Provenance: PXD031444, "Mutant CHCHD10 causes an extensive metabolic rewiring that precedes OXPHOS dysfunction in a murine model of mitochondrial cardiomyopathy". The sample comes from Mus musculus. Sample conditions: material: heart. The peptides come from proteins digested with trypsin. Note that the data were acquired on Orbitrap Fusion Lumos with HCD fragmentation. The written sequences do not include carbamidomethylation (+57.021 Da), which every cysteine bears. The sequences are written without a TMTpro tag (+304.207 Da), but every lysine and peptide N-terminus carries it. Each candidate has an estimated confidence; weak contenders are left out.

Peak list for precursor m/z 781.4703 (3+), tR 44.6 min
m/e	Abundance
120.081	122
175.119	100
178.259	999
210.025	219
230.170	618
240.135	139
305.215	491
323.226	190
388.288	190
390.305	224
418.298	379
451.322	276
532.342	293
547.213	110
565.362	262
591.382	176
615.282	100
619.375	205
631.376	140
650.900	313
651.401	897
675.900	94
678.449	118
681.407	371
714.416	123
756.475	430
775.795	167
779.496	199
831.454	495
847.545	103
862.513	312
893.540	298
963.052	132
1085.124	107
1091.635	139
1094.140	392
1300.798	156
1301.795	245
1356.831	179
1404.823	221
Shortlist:
1) INSPN[Deamidated]SKVNTLNK (prob. 99%)
Modifications: deamidation on N5 | Formula: C84[13C]21H179N21[15N]6O31 | Theoretical neutral mass: 2341.3787 Da | Precursor mass error: +4.4 ppm | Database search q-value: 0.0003 | From protein: Trifunctional enzyme subunit alpha, mitochondrial (Hadha, Q8BMS1) | Position in protein: 54-66 | Species: Mus musculus | Neutral mass: 2341.389 Da
Explained peaks: 831.45 b5+; 305.22 intact tag; 756.48 y8++; 418.30 b1+; 862.51 y10++; 893.54 y5+; 532.34 b2+; 451.32 y1+; 565.36 y2+; 390.31 a1+; 619.38 b3+; 779.50 y4+; 591.38 a3+; 775.80 precursor-NH3+++; 963.05 y12++; 678.45 y3+; 675.90 b7++